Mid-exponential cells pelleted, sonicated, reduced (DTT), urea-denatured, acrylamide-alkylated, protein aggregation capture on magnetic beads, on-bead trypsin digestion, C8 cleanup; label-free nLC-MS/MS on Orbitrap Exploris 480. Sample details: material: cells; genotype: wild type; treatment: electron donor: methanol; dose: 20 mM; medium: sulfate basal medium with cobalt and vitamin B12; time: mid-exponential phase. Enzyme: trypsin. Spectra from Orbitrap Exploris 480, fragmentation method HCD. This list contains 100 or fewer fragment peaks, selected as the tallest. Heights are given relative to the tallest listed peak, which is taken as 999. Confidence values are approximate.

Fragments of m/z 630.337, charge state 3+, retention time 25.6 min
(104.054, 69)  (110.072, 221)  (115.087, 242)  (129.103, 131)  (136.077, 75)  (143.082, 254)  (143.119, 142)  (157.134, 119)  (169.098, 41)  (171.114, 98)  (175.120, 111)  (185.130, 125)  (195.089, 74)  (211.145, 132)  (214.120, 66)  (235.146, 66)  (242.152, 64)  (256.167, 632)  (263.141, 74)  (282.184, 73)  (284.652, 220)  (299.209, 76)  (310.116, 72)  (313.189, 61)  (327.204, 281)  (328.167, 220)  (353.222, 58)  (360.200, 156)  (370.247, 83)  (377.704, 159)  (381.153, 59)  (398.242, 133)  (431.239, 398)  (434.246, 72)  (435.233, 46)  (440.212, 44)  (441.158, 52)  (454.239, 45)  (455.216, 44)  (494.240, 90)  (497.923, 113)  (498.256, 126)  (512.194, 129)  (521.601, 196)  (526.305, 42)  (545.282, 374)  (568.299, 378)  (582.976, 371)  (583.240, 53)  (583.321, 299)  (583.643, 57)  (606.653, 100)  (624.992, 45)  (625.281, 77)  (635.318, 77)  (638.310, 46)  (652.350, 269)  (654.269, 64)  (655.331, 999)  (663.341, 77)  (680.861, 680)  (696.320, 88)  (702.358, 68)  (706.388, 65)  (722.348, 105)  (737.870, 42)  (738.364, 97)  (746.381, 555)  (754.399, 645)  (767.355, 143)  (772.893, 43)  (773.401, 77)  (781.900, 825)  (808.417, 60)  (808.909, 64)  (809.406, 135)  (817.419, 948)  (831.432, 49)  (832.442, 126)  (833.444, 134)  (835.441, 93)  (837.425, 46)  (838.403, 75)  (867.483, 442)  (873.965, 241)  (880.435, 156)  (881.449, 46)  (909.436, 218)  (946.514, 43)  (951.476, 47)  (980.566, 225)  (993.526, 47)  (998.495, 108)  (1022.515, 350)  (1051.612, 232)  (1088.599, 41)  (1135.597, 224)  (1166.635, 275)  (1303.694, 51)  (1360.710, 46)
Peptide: AALAAMGHDALLVSHAANR
Posterior probability: 0.99
Modified residues: none
Chemical formula: C80H133N27O24S
Calculated mass: 1887.9737 Da
Intensity explained: 75%
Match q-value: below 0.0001
Protein: Peptidase M24 family protein (C3Y92_04415, A0A4P6HI95)
Observed mass: 1887.989 Da
Fragment assignments: imm. M = 104.054, imm. H = 110.072, a2 = 115.087, b2 = 143.082, int(AL-CO) = 157.134, y1 = 175.120, int(AL) = 185.130, int(GH) = 195.089, b3 = 256.167, y5²⁺ = 284.652, a4 = 299.209, int(GHD) = 310.116, b4 = 327.204, y6²⁺ = 328.167, y3 = 360.200, a5 = 370.247, y7²⁺ = 377.704, int(GHDA) = 381.153, b5 = 398.242, y4 = 431.239, y8²⁺ = 434.246, int(MGHD) = 441.158, b10²⁺ = 455.216, y10²⁺ = 526.305, y16³⁺ = 545.282, y5 = 568.299, y17³⁺ = 582.976, y18³⁺ = 606.653, y6-NH3 = 638.310, y12²⁺ = 652.350, y6 = 655.331, y13²⁺ = 680.861, y14-NH3²⁺ = 737.870, y14²⁺ = 746.381, y7 = 754.399, y15-H2O²⁺ = 772.893, y15-H2O²⁺ iso1 = 773.401, y15²⁺ = 781.900, y16-H2O²⁺ = 808.417, y16-NH3²⁺ = 808.909, y16²⁺ = 817.419, y8 = 867.483, y17²⁺ = 873.965, b10 = 909.436, y9 = 980.566, b11 = 1022.515, y10 = 1051.612, b12 = 1135.597, y11 = 1166.635, y12 = 1303.694, y13 = 1360.710